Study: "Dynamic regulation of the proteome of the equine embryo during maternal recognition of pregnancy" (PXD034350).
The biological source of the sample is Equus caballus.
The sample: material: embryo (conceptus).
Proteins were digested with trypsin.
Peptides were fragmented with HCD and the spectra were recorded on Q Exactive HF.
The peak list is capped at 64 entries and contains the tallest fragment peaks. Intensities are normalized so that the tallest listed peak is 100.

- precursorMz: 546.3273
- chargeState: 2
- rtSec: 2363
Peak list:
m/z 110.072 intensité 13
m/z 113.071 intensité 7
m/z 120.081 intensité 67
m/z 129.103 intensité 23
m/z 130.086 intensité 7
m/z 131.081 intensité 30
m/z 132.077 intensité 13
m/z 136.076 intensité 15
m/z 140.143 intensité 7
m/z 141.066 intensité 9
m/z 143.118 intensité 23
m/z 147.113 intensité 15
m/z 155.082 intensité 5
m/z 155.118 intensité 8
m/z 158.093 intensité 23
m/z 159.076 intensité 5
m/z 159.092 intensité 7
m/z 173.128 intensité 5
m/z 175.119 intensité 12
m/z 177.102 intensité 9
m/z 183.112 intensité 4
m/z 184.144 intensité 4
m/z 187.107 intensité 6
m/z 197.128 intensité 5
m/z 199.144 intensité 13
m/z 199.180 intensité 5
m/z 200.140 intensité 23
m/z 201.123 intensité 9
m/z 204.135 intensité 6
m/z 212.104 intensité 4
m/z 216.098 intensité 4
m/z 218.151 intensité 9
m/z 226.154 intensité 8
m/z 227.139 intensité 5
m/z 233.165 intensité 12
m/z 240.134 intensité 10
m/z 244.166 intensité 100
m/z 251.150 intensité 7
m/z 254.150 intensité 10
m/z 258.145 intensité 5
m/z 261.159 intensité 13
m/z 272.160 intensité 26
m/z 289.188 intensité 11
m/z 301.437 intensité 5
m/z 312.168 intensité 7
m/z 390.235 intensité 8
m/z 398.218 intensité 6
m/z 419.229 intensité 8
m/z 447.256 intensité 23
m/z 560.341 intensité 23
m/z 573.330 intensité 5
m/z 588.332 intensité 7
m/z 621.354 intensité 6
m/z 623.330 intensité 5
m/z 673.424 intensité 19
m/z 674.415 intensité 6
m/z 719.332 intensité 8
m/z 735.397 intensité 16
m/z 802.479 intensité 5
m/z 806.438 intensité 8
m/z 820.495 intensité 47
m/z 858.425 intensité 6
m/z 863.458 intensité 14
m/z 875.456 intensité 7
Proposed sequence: [Carbamidomethyl]-TLFLLGTAAK
Estimated confidence: 0.85
Chemical formula: C51H86N12O14
Calculated monoisotopic mass: 1090.6386 Da
Share of listed intensity explained: 59%
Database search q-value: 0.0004
Protein: UDP-GlcNAc:betaGal beta-1,3-N-acetylglucosaminyltransferase 7 (B3GNT7, A0A9L0TIB7)
Protein positions: 285-294
Taxon: Equus caballus
Precursor neutral mass: 1090.640 Da
Residues the ladder does not order: none
Fragment assignments: 244.166 [a2]; 120.081 [immonium F]; 820.495 [y8]; 131.081 [a1]; 272.160 [b2]; 200.140 [y2-H2O]; 560.341 [y6]; 129.103 [y1-H2O]; 447.256 [y5]; 673.424 [y7]; 147.113 [y1]; 261.159 [int. LF]; 233.165 [int. LF-CO]; 289.188 [y3]; 254.150 [b2-H2O]; 201.123 [y2-NH3]; 218.151 [y2]; 390.235 [y4]; 419.229 [b3]; 130.086 [y1-NH3]; 159.076 [b1]; 802.479 [y8-H2O]